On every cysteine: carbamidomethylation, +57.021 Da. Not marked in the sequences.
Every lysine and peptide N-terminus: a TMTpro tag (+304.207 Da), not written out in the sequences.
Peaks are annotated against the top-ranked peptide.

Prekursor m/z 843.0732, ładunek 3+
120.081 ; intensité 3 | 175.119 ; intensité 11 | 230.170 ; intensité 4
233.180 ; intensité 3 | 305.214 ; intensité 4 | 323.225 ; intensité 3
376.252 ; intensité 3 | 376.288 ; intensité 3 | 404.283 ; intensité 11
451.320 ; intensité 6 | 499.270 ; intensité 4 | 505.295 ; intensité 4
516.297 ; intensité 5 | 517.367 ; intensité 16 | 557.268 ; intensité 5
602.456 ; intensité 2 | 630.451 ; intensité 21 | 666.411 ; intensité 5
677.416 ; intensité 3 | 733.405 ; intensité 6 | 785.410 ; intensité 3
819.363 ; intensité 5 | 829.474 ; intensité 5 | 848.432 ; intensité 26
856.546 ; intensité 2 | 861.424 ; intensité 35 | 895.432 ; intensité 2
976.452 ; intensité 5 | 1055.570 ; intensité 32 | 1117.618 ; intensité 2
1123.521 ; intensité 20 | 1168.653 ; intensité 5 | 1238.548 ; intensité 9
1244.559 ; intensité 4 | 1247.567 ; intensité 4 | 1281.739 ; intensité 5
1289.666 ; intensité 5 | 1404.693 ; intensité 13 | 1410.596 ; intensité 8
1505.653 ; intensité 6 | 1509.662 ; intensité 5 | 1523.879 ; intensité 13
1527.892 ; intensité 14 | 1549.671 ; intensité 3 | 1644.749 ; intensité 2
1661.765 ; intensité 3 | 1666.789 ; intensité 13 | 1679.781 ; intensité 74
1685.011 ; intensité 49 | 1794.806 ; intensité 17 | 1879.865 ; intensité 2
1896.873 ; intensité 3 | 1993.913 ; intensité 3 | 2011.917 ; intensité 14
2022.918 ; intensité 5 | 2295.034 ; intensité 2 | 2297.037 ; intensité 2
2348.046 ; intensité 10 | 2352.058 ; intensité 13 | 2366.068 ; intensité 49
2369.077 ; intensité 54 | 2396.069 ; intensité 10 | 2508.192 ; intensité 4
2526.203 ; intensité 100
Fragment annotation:
ion	m/z
y1	175.12
y4	516.30
y8	861.42
y9	976.45
y10	1123.52
y11	1238.55
y13	1410.60
y15	1679.78
y16	1794.81
y18	2022.92
b1	376.25
b2	505.30
b4	733.41
b5	848.43
b7	1117.62
b9	1289.67
b10	1404.69
b12	1666.79
b16	2011.92
y4-NH3	499.27
y14-NH3	1549.67
y15-H2O	1661.77
b15-H2O	1879.87
b16-H2O	1993.91
F immonium	120.08
tag ion	305.21
Candidate: AELDDLRGDDFN[+0.9840]GSSNPLMR, probability 0.99
Calculated mass: 2526.1981 Da
Intensity explained: 38%
Cleavages seen: 11 of 19
Taxon: Rattus norvegicus
Neutral mass: 2526.198 Da
Order not fixed by the main ion series: L3-D4, L6-R7, G8-D9, G13-N16, P17-M19

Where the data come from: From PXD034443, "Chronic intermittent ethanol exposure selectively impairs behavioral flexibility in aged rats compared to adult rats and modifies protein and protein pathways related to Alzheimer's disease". The sample derives from Rattus norvegicus. Sample details: material: hippocampus; time: aged (70 weeks old at start); tmt mix: ethanol gavage and water gavage rats; fraction: 12. Protease: trypsin. Instrument = Q Exactive HF.